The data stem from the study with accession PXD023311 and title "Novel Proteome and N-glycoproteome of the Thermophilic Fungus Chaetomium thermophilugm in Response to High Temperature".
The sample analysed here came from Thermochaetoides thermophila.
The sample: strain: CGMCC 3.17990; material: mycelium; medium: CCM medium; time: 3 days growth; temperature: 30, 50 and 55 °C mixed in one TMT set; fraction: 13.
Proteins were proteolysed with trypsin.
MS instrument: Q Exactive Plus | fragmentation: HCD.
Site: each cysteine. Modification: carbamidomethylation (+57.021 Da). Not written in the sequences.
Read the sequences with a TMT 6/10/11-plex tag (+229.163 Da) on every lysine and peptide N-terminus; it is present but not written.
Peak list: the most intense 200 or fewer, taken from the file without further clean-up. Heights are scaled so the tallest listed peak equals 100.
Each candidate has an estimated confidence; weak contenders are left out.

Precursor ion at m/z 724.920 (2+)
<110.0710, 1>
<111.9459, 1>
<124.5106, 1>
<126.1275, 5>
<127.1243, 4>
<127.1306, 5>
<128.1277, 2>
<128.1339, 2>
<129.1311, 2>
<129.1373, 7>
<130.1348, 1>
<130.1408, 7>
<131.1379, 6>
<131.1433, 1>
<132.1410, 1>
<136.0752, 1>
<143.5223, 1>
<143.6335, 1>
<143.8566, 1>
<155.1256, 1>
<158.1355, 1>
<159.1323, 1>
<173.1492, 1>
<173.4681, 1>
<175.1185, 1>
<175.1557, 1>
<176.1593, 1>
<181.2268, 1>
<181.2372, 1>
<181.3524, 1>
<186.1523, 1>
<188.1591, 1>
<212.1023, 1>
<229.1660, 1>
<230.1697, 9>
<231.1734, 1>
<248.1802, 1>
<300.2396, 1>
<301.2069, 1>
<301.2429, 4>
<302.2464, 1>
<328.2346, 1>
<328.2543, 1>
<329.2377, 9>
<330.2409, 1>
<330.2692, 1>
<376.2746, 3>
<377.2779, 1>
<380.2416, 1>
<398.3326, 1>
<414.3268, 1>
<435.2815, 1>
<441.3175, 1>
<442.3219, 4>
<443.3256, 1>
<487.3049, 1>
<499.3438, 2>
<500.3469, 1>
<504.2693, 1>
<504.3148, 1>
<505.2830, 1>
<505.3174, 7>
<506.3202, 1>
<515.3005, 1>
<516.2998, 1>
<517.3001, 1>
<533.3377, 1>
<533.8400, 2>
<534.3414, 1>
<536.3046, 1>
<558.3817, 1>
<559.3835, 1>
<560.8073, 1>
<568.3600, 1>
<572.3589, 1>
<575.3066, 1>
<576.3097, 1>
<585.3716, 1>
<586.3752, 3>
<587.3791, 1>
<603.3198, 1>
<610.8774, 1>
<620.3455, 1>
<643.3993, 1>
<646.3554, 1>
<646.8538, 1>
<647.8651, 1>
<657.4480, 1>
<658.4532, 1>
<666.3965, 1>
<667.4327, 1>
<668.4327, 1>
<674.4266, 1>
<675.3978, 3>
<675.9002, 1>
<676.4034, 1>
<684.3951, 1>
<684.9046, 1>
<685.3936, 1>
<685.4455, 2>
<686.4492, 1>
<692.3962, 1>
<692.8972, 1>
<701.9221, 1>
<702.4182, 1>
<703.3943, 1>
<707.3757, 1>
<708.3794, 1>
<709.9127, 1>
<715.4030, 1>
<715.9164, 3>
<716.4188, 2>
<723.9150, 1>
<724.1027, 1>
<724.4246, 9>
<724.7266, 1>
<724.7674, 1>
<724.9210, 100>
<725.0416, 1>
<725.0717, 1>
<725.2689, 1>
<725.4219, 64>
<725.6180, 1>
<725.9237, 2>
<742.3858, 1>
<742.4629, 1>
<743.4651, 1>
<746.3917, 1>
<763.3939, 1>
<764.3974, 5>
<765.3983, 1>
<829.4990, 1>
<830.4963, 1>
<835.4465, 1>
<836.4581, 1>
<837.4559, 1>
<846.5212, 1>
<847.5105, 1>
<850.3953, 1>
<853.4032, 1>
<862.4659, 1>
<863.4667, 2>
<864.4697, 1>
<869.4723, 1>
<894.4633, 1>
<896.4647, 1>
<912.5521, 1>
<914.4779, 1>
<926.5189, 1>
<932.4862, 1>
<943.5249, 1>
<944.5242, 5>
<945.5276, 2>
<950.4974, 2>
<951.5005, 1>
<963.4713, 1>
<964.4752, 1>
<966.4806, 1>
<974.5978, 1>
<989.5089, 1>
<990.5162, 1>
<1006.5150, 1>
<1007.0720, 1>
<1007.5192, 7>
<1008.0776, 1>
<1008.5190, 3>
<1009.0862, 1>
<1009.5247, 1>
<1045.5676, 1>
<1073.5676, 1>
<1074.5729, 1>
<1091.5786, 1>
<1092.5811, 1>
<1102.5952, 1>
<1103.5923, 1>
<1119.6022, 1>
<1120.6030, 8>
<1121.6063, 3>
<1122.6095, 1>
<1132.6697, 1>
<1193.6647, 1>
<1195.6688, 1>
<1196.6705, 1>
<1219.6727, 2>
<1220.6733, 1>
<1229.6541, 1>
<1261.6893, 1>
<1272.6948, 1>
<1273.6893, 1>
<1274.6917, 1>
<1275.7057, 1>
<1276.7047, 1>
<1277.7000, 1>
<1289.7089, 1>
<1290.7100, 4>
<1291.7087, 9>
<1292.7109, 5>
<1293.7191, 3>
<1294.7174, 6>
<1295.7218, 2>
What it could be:
#1 VIGSVGSDEK: secure, 99%
Mods: only the fixed ones
Protein match: Dehydrogenase FUB6 (CTHT_0049510, G0SBA4)
Residues: 192-201
Taxon: Chaetomium thermophilum
What each peak is: 126.1275 tag reporter; 127.1243 tag reporter; 127.1306 tag reporter; 128.1277 tag reporter; 128.1339 tag reporter; 129.1311 tag reporter; 129.1373 tag reporter; 130.1348 tag reporter; 130.1408 tag reporter; 131.1379 tag reporter; 131.1433 tag reporter; 132.1410 tag reporter iso1; 230.1697 whole tag; 231.1734 whole tag iso1; 301.2429 a1; 302.2464 a1 iso1; 329.2377 b1; 330.2409 b1 iso1; 376.2746 y1; 377.2779 y1 iso1; 414.3268 a2; 442.3219 b2; 443.3256 b2 iso1; 487.3049 y2-H2O; 499.3438 b3; 500.3469 b3 iso1; 505.3174 y2; 506.3202 y2 iso1; 558.3817 a4; 559.3835 a4 iso1; 560.8073 y9++; 568.3600 b4-H2O; 586.3752 b4; 587.3791 b4 iso1; 603.3198 y3-NH3; 620.3455 y3; 657.4480 a5; 658.4532 a5 iso1; 667.4327 b5-H2O; 668.4327 b5-H2O iso1; 685.4455 b5; 686.4492 b5 iso1; 707.3757 y4; 708.3794 y4 iso1; 715.9164 p-H2O++; 716.4188 p-H2O++ iso1; 724.9210 p++; 742.4629 b6; 743.4651 b6 iso1; 746.3917 y5-H2O; 764.3974 y5; 765.3983 y5 iso1; 829.4990 b7; 830.4963 b7 iso1; 863.4667 y6; 864.4697 y6 iso1; 926.5189 b8-H2O; 932.4862 y7-H2O; 944.5242 b8; 945.5276 b8 iso1; 950.4974 y7; 951.5005 y7 iso1; 989.5089 y8-H2O; 990.5162 y8-H2O iso1; 1007.5192 y8; 1008.5190 y8 iso1; 1009.5247 y8 iso2; 1045.5676 a9; 1073.5676 b9; 1074.5729 b9 iso1; 1102.5952 y9-H2O; 1103.5923 y9-H2O iso1; 1120.6030 y9; 1121.6063 y9 iso1; 1122.6095 y9 iso2